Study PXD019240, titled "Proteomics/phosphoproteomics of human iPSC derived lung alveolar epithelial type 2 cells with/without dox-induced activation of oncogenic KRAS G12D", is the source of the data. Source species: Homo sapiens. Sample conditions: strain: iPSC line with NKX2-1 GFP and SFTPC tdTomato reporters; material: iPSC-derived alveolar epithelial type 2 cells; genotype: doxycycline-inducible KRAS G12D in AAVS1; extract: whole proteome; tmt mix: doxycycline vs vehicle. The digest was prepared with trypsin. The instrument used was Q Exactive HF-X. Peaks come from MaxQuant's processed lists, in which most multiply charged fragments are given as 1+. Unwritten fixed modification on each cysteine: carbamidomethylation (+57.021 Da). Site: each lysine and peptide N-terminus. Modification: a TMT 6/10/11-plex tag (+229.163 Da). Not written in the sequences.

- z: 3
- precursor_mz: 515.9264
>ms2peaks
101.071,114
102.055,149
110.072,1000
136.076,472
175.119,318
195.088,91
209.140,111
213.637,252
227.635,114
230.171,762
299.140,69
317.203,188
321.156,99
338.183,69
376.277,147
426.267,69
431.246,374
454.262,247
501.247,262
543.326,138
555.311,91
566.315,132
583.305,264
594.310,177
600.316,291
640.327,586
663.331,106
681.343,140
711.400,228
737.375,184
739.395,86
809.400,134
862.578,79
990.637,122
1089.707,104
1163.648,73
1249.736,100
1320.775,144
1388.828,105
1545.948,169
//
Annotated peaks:
175.12,y1 +R
338.18,y2 +Y
501.25,y3 +Y
600.32,y4 +V
737.38,y5 +H
317.20,b1 +S
431.25,b2 +N
594.31,b3 +Y
681.34,b4 +S
809.40,b5 +Q
321.16,y2-NH3
663.33,b4-H2O
566.32,a3
101.07,immonium Q
110.07,immonium H
136.08,immonium Y
230.17,tag ion
Plausible peptides:
1) SNYSQHVYYR 99%
Modified residues: only the fixed ones; Calculated monoisotopic mass: 1544.7575 Da; Error: -0.1 ppm; Explained intensity: 58%; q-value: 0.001; Measured neutral mass: 1544.757 Da